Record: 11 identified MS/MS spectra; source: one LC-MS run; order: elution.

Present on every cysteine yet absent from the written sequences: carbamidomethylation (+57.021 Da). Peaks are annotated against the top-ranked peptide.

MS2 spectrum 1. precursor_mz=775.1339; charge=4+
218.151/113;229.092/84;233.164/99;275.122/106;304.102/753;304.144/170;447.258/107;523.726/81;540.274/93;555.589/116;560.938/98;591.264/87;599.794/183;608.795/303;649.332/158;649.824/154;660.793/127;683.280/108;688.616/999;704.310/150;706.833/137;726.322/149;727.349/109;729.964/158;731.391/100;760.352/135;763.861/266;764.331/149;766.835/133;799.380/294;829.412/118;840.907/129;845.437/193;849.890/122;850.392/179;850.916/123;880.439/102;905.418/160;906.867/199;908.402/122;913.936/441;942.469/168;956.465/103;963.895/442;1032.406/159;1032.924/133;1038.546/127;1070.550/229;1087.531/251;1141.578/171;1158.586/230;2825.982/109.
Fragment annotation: 218.151 [y2 +AK], 447.258 [y4 +TQ], 731.391 [y7 +NGL], 845.437 [y8 +N], 1087.531 [y10 +NQ], 1158.586 [y11 +A], 599.794 [b10++], 649.332 [b11++ +V], 706.833 [b12++ +D], 763.861 [b13++ +N], 799.380 [b14++ +A], 849.890 [b15++ +T], 913.936 [b16++ +Q], 956.465 [y9-NH3], 1141.578 [y11-NH3], 840.907 [b15-H2O++], 905.418 [b16-NH3++], 850.392 [b15++ M+1]
Call: KQAEQERQEAVDNATQLANQNNGLTQAK - 90%
Chemical formula: C125H209N43O49
Theoretical neutral mass: 3096.5184 Da
Precursor error: -3.8 ppm
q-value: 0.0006
Stretches of unproven order: K1-A10, N19-Q20, N22-L24, T25-Q26, A27-K28

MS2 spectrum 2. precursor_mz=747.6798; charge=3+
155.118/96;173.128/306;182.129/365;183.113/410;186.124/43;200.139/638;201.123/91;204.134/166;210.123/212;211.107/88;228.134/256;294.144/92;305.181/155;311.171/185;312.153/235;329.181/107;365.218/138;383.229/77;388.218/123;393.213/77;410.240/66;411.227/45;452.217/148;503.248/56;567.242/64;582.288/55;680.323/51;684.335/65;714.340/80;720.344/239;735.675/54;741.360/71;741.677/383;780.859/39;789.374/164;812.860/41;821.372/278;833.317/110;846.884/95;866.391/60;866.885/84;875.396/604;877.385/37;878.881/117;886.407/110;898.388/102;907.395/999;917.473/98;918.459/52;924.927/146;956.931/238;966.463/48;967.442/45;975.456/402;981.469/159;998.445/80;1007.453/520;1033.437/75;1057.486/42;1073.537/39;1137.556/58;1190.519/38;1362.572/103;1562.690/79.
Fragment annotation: 204.134 [y2 +GK], 305.181 [y3 +T], 452.217 [y4 +M(+15.99)], 567.242 [y5 +D], 680.323 [y6 +L], 981.469 [y9 +PGF], 684.335 [y12++ +TER], 741.360 [y13++ +N], 821.372 [y14++ +C], 878.881 [y15++ +D], 907.395 [y16++ +G], 956.931 [y17++ +V], 1007.453 [y18++ +T], 228.134 [b2 +QV], 329.181 [b3 +T], 186.124 [y2-H2O], 388.218 [y4-CH4SO], 503.248 [y5-CH4SO], 917.473 [y9-CH4SO], 789.374 [y14-CH4SO++], 812.860 [y14-NH3++], 846.884 [y15-CH4SO++], 875.396 [y16-CH4SO++], 898.388 [y16-H2O++], 924.927 [y17-CH4SO++], 975.456 [y18-CH4SO++], 998.445 [y18-H2O++], 210.123 [b2-H2O], 211.107 [b2-NH3], 311.171 [b3-H2O], 312.153 [b3-NH3], 410.240 [b4-H2O], 411.227 [b4-NH3], 582.288 [b6-H2O], 886.407 [b16-H2O++], 200.139 [a2], 741.677 [p-H2O+++], 173.128 [internal VT-CO], 183.113 [internal VT-H2O], 201.123 [internal VT]
Call: QVTVGDCNTERPGFLDM(+15.99)TGK - 99%
Chemical formula: C92H149N27O34S2
Theoretical neutral mass: 2240.0202 Da
Precursor error: -1.2 ppm
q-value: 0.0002
Stretches of unproven order: Q1-V2, T9-R11, P12-F14, G19-K20

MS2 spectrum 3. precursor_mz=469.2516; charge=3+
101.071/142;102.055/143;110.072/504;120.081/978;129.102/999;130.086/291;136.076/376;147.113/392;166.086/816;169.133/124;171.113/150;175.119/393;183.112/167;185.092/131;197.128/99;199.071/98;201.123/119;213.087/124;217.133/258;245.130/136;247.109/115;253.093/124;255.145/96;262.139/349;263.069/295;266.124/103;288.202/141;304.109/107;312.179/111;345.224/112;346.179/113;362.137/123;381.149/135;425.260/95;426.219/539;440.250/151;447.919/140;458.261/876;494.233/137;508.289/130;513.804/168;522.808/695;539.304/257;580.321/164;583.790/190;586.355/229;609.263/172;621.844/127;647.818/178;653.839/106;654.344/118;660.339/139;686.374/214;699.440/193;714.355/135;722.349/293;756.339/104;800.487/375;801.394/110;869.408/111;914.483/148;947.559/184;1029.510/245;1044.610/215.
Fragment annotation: 147.113 [y1 +K], 262.139 [y2 +D], 458.261 [y4 +PV], 586.355 [y5 +K], 699.440 [y6 +L], 800.487 [y7 +T], 947.559 [y8 +F], 1044.610 [y9 +P], 522.808 [y9++], 580.321 [y10++ +D], 653.839 [y11++ +M(+15.99)], 247.109 [b2 +VM(+15.99)], 362.137 [b3 +D], 129.102 [y1-H2O], 130.086 [y1-NH3], 440.250 [y4-H2O], 513.804 [y9-H2O++], 183.112 [b2-CH4SO], 447.919 [p-CH4SO+++], 346.179 [internal PFT], 120.081 [imm(F)], 654.344 [y11++ M+1]
Call: VM(+15.99)DPFTLKPVDK - 99%
Chemical formula: C64H104N14O19S
Theoretical neutral mass: 1404.7323 Da
Precursor error: +0.5 ppm
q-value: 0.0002
Stretches of unproven order: P9-V10

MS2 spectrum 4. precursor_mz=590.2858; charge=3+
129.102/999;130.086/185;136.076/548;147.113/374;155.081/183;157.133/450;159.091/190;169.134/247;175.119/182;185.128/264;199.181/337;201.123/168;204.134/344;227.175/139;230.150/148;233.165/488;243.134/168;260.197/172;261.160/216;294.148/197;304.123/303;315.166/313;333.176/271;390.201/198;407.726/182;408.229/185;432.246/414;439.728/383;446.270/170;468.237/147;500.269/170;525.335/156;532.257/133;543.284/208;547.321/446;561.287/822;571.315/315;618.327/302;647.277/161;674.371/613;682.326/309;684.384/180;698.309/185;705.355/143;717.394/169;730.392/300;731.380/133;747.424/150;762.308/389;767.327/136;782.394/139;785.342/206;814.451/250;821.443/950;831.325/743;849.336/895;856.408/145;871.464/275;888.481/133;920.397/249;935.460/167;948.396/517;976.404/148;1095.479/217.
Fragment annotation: 147.113 [y1 +K], 204.134 [y2 +G], 333.176 [y3 +E], 432.246 [y4 +V], 561.287 [y5 +E], 674.371 [y6 +I], 821.443 [y7 +F], 532.257 [b4], 647.277 [b5 +D], 762.308 [b6 +D], 849.336 [b7 +S], 1095.479 [b9 +VF], 129.102 [y1-H2O], 130.086 [y1-NH3], 315.166 [y3-H2O], 543.284 [y5-H2O], 698.309 [b6-CH4SO], 785.342 [b7-CH4SO], 831.325 [b7-H2O], 390.201 [internal FIE]
Call: M(+15.99)REVDDSVFIEVEGK - 99%
Chemical formula: C75H121N19O28S
Theoretical neutral mass: 1767.8349 Da
Precursor error: +0.4 ppm
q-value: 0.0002
Stretches of unproven order: M1-V4

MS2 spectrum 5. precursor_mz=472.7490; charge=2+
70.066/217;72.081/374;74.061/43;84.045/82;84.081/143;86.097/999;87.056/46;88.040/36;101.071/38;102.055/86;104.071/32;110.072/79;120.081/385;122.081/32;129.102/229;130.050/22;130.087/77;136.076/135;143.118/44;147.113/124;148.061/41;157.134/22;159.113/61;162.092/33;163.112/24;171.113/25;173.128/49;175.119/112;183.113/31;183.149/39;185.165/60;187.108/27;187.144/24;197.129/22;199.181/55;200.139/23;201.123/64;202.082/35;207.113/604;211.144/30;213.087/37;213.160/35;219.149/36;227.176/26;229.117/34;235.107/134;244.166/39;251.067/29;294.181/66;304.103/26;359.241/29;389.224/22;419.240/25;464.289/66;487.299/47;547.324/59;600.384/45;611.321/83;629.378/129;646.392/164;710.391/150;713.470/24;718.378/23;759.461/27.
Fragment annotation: 147.113 [y1 +K], 294.181 [y2 +F], 464.289 [y4 +GL], 611.321 [y5 +M(+15.99)], 710.391 [y6 +V], 235.107 [b2 +SF], 129.102 [y1-H2O], 130.087 [y1-NH3], 547.324 [y5-CH4SO], 646.392 [y6-CH4SO], 207.113 [a2], 143.118 [internal GL-CO], 171.113 [internal GL], 72.081 [imm(V)], 84.081 [imm(K-NH3)], 86.097 [imm(L/I)], 120.081 [imm(F)]
Call: SFVM(+15.99)GLFK - 99%
Chemical formula: C45H69N9O11S
Theoretical neutral mass: 943.4837 Da
Precursor error: -0.3 ppm
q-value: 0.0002
Stretches of unproven order: S1-F2, G5-L6

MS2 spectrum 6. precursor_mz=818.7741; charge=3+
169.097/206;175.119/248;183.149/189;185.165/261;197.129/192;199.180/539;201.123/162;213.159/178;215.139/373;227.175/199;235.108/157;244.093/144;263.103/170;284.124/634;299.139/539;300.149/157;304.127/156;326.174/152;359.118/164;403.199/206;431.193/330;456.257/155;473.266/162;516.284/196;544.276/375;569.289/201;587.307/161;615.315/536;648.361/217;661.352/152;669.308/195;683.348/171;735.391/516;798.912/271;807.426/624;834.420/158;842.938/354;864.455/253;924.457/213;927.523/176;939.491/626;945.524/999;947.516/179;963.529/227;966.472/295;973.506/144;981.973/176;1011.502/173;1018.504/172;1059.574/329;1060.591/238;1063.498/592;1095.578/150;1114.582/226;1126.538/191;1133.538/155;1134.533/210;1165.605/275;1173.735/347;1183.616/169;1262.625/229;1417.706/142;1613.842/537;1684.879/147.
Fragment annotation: 648.361 [y6], 735.391 [y7 +S], 945.524 [y9 +PI], 473.266 [y9++], 1059.574 [y10 +N], 1417.706 [y13 +ETQ], 1613.842 [y15 +PV], 807.426 [y15++], 1684.879 [y16 +A], 842.938 [y16++], 1114.582 [y21++], 227.175 [b2 +II], 927.523 [y9-H2O], 798.912 [y15-NH3++], 834.420 [y16-NH3++], 199.180 [a2], 284.124 [internal PAD], 326.174 [internal PVE], 431.193 [internal PADF], 544.276 [internal PADFL], 615.315 [internal PADFLA]
Call: IIPADFLAPVETQNPISGGLHHK - 90%
Chemical formula: C112H176N30O32
Theoretical neutral mass: 2453.3067 Da
Precursor error: -2.5 ppm
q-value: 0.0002
Stretches of unproven order: P3-L7, P9-V10, E11-Q13, P15-I16, G18-K23

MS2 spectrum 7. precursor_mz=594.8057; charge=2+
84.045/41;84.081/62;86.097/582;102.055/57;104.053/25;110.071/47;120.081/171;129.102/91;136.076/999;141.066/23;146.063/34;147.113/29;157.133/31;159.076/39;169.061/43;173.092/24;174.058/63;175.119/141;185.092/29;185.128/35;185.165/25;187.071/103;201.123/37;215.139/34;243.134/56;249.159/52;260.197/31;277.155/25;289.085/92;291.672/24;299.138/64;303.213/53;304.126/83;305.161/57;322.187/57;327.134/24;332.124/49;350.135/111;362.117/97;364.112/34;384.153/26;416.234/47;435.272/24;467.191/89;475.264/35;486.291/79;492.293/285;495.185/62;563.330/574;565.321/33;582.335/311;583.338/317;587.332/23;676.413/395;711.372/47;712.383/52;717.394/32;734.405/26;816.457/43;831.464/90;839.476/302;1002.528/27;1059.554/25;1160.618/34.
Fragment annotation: 175.119 [y1 +R], 322.187 [y2 +F], 435.272 [y3 +I], 492.293 [y4 +G], 563.330 [y5 +A], 676.413 [y6 +L], 839.476 [y7 +Y], 1059.554 [y9 +GY], 187.071 [b2 +EG], 350.135 [b3 +Y], 305.161 [y2-NH3], 475.264 [y4-NH3], 169.061 [b2-H2O], 332.124 [b3-H2O], 495.185 [b4-H2O], 102.055 [a1], 159.076 [a2], 157.133 [internal LA-CO], 185.128 [internal LA], 249.159 [internal YL-CO], 277.155 [internal YL], 299.138 [internal YY-CO], 327.134 [internal YY], 384.153 [internal GYY], 84.045 [imm(E-H2O)], 86.097 [imm(L/I)], 120.081 [imm(F)], 136.076 [imm(Y)]
Call: EGYYLAGIFR - 99%
Chemical formula: C57H81N13O15
Theoretical neutral mass: 1187.5975 Da
Precursor error: -0.6 ppm
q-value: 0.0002
Stretches of unproven order: none

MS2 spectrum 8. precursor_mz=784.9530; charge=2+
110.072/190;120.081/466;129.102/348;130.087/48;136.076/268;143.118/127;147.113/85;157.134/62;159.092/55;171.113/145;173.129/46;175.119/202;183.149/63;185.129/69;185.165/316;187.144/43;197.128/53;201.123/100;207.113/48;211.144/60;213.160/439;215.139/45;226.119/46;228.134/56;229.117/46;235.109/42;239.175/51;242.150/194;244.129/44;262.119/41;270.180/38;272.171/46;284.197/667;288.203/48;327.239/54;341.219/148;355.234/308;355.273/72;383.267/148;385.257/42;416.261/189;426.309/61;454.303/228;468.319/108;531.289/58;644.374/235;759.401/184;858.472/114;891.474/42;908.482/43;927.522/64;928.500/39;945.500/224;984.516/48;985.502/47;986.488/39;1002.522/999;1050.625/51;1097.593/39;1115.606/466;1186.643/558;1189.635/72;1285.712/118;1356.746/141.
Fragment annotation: 175.119 [y1 +R], 288.203 [y2 +L], 416.261 [y3 +Q], 531.289 [y4 +D], 644.374 [y5 +L], 759.401 [y6 +D], 858.472 [y7 +V], 945.500 [y8 +S], 1002.522 [y9 +G], 1115.606 [y10 +I], 1186.643 [y11 +A], 1285.712 [y12 +V], 1356.746 [y13 +A], 213.160 [b2 +VI], 284.197 [b3 +A], 383.267 [b4 +V], 454.303 [b5 +A], 984.516 [y9-H2O], 985.502 [y9-NH3], 1097.593 [y10-H2O], 185.165 [a2], 355.273 [a4], 426.309 [a5], 143.118 [internal AV-CO], 157.134 [internal IA-CO], 171.113 [internal AV], 185.129 [internal IA], 201.123 [internal DL-CO], 226.119 [internal GSV-H2O], 229.117 [internal DL], 242.150 [internal QL], 244.129 [internal GSV], 341.219 [internal VAIG], 355.234 [internal IAVA]
Call: VIAVAIGSVDLDQLR - 99%
Chemical formula: C69H121N19O22
Theoretical neutral mass: 1567.8934 Da
Precursor error: -1.2 ppm
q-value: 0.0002
Stretches of unproven order: V1-I2

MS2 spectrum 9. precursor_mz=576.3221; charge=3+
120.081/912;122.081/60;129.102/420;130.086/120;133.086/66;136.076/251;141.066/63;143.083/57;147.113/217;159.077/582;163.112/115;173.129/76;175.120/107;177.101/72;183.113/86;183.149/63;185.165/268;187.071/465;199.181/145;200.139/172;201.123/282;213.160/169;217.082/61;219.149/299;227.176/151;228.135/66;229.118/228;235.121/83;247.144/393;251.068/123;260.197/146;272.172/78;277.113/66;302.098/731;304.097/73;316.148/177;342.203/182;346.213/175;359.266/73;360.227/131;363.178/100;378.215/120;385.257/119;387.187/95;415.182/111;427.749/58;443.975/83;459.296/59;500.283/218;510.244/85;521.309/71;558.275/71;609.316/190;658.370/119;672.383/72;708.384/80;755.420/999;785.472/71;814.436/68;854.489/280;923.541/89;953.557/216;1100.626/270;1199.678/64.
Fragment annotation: 147.113 [y1 +K], 521.309 [y4 +QFV], 658.370 [y5 +H], 755.420 [y6 +P], 378.215 [y6++], 854.489 [y7 +V], 427.749 [y7++], 953.557 [y8 +V], 1100.626 [y9 +F], 187.071 [b2 +DA], 302.098 [b3 +D], 415.182 [b4 +I], 129.102 [y1-H2O], 130.086 [y1-NH3], 159.077 [a2], 387.187 [a4], 185.165 [internal LV-CO], 199.181 [internal IL-CO], 201.123 [internal DI-CO], 213.160 [internal LV], 219.149 [internal VF-CO], 227.176 [internal IL], 229.118 [internal DI], 235.121 [internal PH], 247.144 [internal VF], 342.203 [internal DIL], 346.213 [internal VFV], 360.227 [internal LVF], 363.178 [internal PHQ], 459.296 [internal LVFV], 510.244 [internal PHQF], 609.316 [internal PHQFV], 120.081 [imm(F)]
Call: DADILVFVVPHQFVK - 99%
Chemical formula: C83H127N19O21
Theoretical neutral mass: 1725.9454 Da
Precursor error: -0.5 ppm
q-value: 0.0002
Stretches of unproven order: D1-A2, L5-V6, Q12-V14

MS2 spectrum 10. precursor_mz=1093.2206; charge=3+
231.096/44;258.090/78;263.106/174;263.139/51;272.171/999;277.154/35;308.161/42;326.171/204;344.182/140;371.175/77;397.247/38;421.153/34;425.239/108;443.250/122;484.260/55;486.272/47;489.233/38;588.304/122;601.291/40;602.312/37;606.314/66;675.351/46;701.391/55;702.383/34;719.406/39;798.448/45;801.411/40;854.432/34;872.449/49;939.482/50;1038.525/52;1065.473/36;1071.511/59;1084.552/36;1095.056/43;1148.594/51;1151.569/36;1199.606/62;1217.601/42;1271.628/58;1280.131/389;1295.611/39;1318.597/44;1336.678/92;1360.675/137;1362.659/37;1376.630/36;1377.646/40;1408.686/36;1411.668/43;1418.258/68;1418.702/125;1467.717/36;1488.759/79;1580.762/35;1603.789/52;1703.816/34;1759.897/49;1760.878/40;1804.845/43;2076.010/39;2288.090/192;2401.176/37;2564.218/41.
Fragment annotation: 272.171 [y2 +PR], 486.272 [y4 +VD], 601.291 [y5 +D], 801.411 [y7 +TV], 872.449 [y8 +A], 1148.594 [y10 +YL], 1360.675 [y12 +PD], 1488.759 [y13 +K], 1603.789 [y14 +D], 1759.897 [y16 +GV], 2076.010 [y19 +TNT], 1038.525 [y19++], 1095.056 [y20++ +L], 1280.131 [y23++ +PCI], 1336.678 [y24++ +L], 231.096 [b2 +ET], 344.182 [b3 +I], 443.250 [b4 +V], 606.314 [b5 +Y], 719.406 [b6 +L], 854.432 [y8-H2O], 484.260 [y9-H2O++], 1271.628 [y23-NH3++], 326.171 [b3-H2O], 425.239 [b4-H2O], 588.304 [b5-H2O], 701.391 [b6-H2O], 798.448 [b7-H2O], 258.090 [internal PC], 263.139 [internal VY], 277.154 [internal YL], 371.175 [internal LPC], 489.233 [internal PDYL]
Call: ETIVYLPCILTNTGVDKPDYLATVDVDPR - 90%
Chemical formula: C146H233N35O48S
Theoretical neutral mass: 3276.6588 Da
Precursor error: -5.7 ppm
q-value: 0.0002
Stretches of unproven order: E1-T2, P7-I9, T11-T13, G14-V15, P18-D19, Y20-L21, T23-V24, V26-D27, P28-R29

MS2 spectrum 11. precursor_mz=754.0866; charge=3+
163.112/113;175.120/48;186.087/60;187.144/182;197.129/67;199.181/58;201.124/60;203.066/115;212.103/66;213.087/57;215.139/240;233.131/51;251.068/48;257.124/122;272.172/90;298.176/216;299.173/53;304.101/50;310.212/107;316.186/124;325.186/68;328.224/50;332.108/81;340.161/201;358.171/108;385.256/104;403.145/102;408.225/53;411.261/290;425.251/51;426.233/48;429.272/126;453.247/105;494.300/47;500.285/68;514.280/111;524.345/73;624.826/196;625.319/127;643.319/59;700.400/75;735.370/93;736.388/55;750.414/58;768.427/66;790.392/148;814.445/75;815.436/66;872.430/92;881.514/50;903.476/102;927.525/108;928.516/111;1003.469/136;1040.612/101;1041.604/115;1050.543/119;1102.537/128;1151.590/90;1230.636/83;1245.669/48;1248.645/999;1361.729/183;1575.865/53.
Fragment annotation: 514.280 [y4], 643.319 [y5 +E], 790.392 [y6 +F], 903.476 [y7 +I], 1050.543 [y8 +F], 1151.590 [y9 +T], 1248.645 [y10 +P], 624.826 [y10++], 1361.729 [y11 +I], 1575.865 [y13 +TI], 257.124 [b3 +AGQ], 358.171 [b4 +T], 1230.636 [y10-H2O], 340.161 [b4-H2O], 453.247 [b5-H2O], 768.427 [b8-H2O], 881.514 [b9-H2O], 186.087 [internal GQ], 187.144 [internal TI-CO], 197.129 [internal TI-H2O], 215.139 [internal TI], 298.176 [internal TIT-H2O], 310.212 [internal ITL-H2O], 316.186 [internal TIT], 328.224 [internal ITL], 408.225 [internal FIF], 429.272 [internal TITL], 735.370 [internal PTFIFE]
Call: AGQTITLTIIPTFIFEHMVK - 99%
Chemical formula: C106H170N24O28S
Theoretical neutral mass: 2259.2337 Da
Precursor error: +1.9 ppm
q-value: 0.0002
Stretches of unproven order: A1-Q3, I5-L7, T8-I9, H17-K20

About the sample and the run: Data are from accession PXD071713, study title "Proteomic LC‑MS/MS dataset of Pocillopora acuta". Sample origin: Pocillopora acuta. Pools of 10 larvae extracted with TFA and neutralised with Tris, reduced (TCEP), alkylated (chloroacetamide), trypsin-digested and C18-desalted. NanoLC on CSH C18 with a 45 min gradient, Q Exactive HF, positive ESI, Top20 DDA. Sample details: material: whole larvae (pool of 10); time: stage 4 settler. Protein cleavage by trypsin. MS instrument: Q Exactive HF | fragmentation: HCD.